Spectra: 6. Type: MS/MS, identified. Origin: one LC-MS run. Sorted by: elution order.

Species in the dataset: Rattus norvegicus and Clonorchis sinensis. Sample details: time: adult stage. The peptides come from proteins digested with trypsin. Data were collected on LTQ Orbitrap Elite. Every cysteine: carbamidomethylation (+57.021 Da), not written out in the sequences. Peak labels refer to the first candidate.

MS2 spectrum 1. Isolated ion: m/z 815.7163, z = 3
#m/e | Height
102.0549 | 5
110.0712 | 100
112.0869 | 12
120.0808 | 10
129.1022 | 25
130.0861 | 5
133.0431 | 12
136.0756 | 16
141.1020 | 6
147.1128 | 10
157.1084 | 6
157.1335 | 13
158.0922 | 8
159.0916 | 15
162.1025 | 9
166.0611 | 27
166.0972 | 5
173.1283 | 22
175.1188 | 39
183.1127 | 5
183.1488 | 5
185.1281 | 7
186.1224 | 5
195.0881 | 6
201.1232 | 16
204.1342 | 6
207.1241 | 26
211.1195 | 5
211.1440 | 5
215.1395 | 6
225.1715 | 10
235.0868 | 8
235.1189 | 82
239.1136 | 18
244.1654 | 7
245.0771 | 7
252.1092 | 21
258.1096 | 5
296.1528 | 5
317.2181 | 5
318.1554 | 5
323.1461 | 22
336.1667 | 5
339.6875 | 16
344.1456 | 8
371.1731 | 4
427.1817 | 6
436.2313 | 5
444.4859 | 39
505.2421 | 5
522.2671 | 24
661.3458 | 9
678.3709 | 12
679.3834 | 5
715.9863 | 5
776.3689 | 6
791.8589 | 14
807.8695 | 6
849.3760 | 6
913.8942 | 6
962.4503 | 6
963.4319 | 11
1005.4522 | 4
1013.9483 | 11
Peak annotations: 175.1188 y1; 522.2671 y4; 678.3709 y5; 339.6875 y5++; 791.8589 y12++; 849.3760 y13++; 913.8942 y14++; 963.4319 y15++; 1013.9483 y16++; 185.1281 b2; 962.4503 b16++; 157.1084 y1-H2O; 158.0922 y1-NH3; 505.2421 y4-NH3; 661.3458 y5-NH3; 776.3689 y6-NH3; 1005.4522 y16-NH3++; 157.1335 a2; 318.1554 internal-PHT-H2O; 336.1667 internal-PHT; 344.1456 internal-VED; 102.0549 immonium E; 110.0712 immonium H; 112.0869 immonium R-NH3; 133.0431 immonium C(cam); 136.0756 immonium Y; 159.0916 immonium W
Potential peptides:
  LAPHTVEDVTCNEWDRPYSR (high)
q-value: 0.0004
Observed mass: 2444.127 Da

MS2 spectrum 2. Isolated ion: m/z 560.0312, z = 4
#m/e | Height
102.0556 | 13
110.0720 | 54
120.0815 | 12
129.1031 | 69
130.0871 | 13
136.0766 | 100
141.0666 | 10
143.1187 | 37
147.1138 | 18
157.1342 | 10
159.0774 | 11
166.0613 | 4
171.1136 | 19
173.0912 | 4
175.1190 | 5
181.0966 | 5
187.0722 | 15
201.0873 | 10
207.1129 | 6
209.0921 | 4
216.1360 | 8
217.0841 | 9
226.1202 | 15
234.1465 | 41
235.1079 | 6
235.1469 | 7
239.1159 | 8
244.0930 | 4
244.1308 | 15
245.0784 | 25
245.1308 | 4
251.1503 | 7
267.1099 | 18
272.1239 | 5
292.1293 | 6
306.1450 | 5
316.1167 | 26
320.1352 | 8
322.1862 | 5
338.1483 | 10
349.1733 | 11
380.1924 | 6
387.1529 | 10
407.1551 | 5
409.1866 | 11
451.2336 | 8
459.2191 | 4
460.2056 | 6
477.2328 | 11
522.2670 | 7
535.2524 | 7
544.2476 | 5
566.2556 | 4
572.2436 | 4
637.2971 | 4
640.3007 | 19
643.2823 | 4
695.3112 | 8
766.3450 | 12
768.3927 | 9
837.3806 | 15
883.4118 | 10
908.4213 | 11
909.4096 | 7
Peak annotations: 147.1138 y1; 234.1465 y2; 349.1733 y3; 477.2328 y4; 640.3007 y5; 768.3927 y6; 883.4118 y7; 171.1136 b2; 129.1031 y1-H2O; 130.0871 y1-NH3; 216.1360 y2-H2O; 459.2191 y4-H2O; 460.2056 y4-NH3; 143.1187 a2; 159.0774 internal-AD-CO; 173.0912 internal-EA-CO; 187.0722 internal-AD; 201.0873 internal-EA; 207.1129 internal-AY-CO; 217.0841 internal-DE-CO; 235.1079 internal-AY; 239.1159 internal-HE-CO; 244.0930 internal-QD; 244.1308 internal-DK; 245.0784 internal-DE; 251.1503 internal-IH; 267.1099 internal-HE; 272.1239 internal-EAA; 292.1293 internal-YQ; 306.1450 internal-AAY; 316.1167 internal-ADE; 320.1352 internal-HEA-H2O; 322.1862 internal-AIH; 338.1483 internal-HEA; 380.1924 internal-IHE; 387.1529 internal-ADEA; 407.1551 internal-YQD; 409.1866 internal-HEAA; 451.2336 internal-EAIH; 535.2524 internal-DKYQ; 102.0556 immonium E; 110.0720 immonium H; 136.0766 immonium Y
Potential peptides:
  VADEAIHEAAYALDKYQDSK (high)
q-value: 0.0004
Observed mass: 2236.096 Da

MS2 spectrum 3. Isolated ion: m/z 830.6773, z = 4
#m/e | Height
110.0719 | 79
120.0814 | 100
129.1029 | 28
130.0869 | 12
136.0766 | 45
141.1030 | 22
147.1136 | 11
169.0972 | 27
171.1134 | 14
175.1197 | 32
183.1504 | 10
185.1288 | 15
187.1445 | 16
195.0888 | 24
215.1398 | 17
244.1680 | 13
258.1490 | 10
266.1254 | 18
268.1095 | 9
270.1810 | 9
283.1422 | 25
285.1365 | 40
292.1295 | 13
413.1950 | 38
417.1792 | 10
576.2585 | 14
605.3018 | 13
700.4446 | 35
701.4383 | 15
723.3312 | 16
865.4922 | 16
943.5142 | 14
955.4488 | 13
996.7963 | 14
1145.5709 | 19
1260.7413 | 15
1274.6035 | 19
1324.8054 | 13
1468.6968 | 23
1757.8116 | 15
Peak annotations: 175.1197 y1; 700.4446 y6; 943.5142 y8; 1145.5709 y10; 1274.6035 y11; 1468.6968 y13; 285.1365 b2; 413.1950 b3; 576.2585 b4; 723.3312 b5; 141.1030 internal-PA-CO; 169.0972 internal-PA; 171.1134 internal-GL; 185.1288 internal-IA; 187.1445 internal-TI-CO; 195.0888 internal-GH; 215.1398 internal-TI; 266.1254 internal-HQ; 270.1810 internal-LVG; 283.1422 internal-PAN; 292.1295 internal-QY; 110.0719 immonium H; 120.0814 immonium F; 136.0766 immonium Y
Potential peptides:
  FHQYFFTPANTTIALVGHESDQDGLELLR (high)
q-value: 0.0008
Observed mass: 3318.680 Da

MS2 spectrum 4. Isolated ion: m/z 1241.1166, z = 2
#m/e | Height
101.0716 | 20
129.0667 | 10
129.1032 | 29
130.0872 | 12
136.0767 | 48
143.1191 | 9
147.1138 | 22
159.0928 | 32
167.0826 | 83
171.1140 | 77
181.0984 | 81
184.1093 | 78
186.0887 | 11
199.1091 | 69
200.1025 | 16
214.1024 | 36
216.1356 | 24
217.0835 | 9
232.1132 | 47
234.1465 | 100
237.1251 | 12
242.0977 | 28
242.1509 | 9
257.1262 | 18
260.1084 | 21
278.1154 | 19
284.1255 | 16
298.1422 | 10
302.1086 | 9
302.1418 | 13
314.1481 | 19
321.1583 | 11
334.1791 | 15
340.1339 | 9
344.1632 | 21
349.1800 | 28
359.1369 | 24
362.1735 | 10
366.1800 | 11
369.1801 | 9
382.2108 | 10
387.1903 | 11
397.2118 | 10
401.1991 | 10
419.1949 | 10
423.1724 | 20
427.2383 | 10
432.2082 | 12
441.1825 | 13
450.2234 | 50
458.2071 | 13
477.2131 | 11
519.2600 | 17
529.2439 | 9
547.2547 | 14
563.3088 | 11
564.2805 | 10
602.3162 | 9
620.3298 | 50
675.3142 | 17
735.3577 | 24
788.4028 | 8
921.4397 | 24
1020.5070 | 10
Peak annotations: 147.1138 y1; 234.1465 y2; 450.2234 y4; 563.3088 y5; 620.3298 y6; 735.3577 y7; 921.4397 y8; 1020.5070 y9; 260.1084 b2; 458.2071 b4; 129.1032 y1-H2O; 130.0872 y1-NH3; 216.1356 y2-H2O; 432.2082 y4-H2O; 602.3162 y6-H2O; 242.0977 b2-H2O; 340.1339 b3-NH3; 441.1825 b4-NH3; 101.0716 a1; 232.1132 a2; 186.0887 internal-GGA; 257.1262 internal-GAQ; 278.1154 internal-YGG; 314.1481 internal-GGAQ; 344.1632 internal-PTY-H2O; 359.1369 internal-WDG; 362.1735 internal-PTY; 387.1903 internal-DGLT; 419.1949 internal-PTYG; 547.2547 internal-PTYGGA; 136.0767 immonium Y; 159.0928 immonium W
Potential peptides:
  QMPTYGGAQLLDSVVWDGLTDSK (high)
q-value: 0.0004
Observed mass: 2480.219 Da

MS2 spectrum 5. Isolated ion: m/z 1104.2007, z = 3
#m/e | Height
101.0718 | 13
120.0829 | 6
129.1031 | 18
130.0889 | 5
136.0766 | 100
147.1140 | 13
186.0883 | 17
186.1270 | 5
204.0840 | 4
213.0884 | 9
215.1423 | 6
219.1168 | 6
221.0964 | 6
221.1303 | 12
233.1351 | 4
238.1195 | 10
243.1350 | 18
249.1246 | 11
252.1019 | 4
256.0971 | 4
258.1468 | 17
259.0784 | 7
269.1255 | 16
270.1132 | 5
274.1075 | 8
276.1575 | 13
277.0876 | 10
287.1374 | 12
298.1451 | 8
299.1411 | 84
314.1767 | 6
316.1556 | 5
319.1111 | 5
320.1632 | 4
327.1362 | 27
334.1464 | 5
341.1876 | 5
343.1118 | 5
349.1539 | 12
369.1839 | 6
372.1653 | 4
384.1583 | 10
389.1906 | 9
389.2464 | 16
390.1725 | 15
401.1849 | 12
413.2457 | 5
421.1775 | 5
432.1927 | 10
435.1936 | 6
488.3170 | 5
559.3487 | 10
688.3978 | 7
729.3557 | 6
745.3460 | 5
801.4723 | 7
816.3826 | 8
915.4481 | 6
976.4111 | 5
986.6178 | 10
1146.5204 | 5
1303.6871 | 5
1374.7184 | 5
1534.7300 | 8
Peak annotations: 147.1140 y1; 276.1575 y2; 389.2464 y3; 488.3170 y4; 559.3487 y5; 688.3978 y6; 801.4723 y7; 1303.6871 y12; 1374.7184 y13; 327.1362 b2; 384.1583 b3; 1146.5204 b10; 129.1031 y1-H2O; 130.0889 y1-NH3; 258.1468 y2-H2O; 299.1411 a2; 186.0883 internal-GQ; 186.1270 internal-GK; 215.1423 internal-LE-CO; 221.1303 internal-TF-CO; 243.1350 internal-LE; 249.1246 internal-TF; 256.0971 internal-ADS-H2O; 259.0784 internal-EM[Oxidation]-H2O; 269.1255 internal-GQT-H2O; 274.1075 internal-ADS; 277.0876 internal-EM[Oxidation]; 287.1374 internal-GQT; 316.1556 internal-DSI; 319.1111 internal-CAS; 320.1632 internal-TFA; 349.1539 internal-YGQ; 389.1906 internal-M[Oxidation]LQ; 390.1725 internal-LEM[Oxidation]; 413.2457 internal-LEAV; 421.1775 internal-FADS; 435.1936 internal-TFAD; 101.0718 immonium Q; 120.0829 immonium F; 136.0766 immonium Y
Potential peptides:
  YYGQTFADSILEM[Oxidation]LQCASDDGKLEAVLEK (high)
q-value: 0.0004
Observed mass: 3309.580 Da

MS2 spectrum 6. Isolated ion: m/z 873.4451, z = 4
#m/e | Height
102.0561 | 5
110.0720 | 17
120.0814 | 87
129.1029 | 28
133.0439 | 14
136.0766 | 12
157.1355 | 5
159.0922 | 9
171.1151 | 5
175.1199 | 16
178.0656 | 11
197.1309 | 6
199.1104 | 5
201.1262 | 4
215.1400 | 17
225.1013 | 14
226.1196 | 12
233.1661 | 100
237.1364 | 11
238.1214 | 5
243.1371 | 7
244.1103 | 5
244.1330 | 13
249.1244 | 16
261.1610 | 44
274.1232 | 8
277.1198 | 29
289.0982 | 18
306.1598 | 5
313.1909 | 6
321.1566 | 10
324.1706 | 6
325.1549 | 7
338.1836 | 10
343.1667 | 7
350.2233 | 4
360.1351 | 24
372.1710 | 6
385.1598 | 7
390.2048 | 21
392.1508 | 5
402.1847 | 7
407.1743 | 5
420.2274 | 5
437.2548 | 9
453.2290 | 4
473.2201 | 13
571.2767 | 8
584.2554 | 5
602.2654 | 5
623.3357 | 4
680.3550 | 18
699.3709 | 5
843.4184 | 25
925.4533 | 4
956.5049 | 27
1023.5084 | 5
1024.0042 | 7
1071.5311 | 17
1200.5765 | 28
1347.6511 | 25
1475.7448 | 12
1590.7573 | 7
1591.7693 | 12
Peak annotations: 175.1199 y1; 338.1836 y2; 437.2548 y3; 623.3357 y4; 680.3550 y5; 843.4184 y6; 956.5049 y7; 1071.5311 y8; 1200.5765 y9; 1347.6511 y10; 1475.7448 y11; 1590.7573 y12; 1023.5084 y17++; 261.1610 b2; 390.2048 b3; 321.1566 y2-NH3; 420.2274 y3-NH3; 233.1661 a2; 171.1151 internal-PT-CO; 199.1104 internal-PT; 201.1262 internal-SI; 215.1400 internal-EL-CO; 225.1013 internal-HS; 237.1364 internal-VH; 243.1371 internal-EL; 244.1103 internal-GW; 244.1330 internal-DK; 249.1244 internal-FE-CO; 274.1232 internal-LC; 277.1198 internal-FE; 289.0982 internal-CQ; 306.1598 internal-VHS-H2O; 313.1909 internal-QAI; 324.1706 internal-VHS; 350.2233 internal-IVH; 360.1351 internal-CQA; 372.1710 internal-HSF; 392.1508 internal-FED; 402.1847 internal-LCQ; 407.1743 internal-YGW; 473.2201 internal-LCQA; 571.2767 internal-PTGSID; 102.0561 immonium E; 110.0720 immonium H; 120.0814 immonium F; 133.0439 immonium C(cam); 136.0766 immonium Y; 159.0922 immonium W; 1024.0042 y17++ 13C; 1591.7693 y12 13C
Potential peptides:
  LFELCQAIVHSFPTGSIDKFEDIYGWVYR (very high)
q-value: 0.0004
Observed mass: 3489.751 Da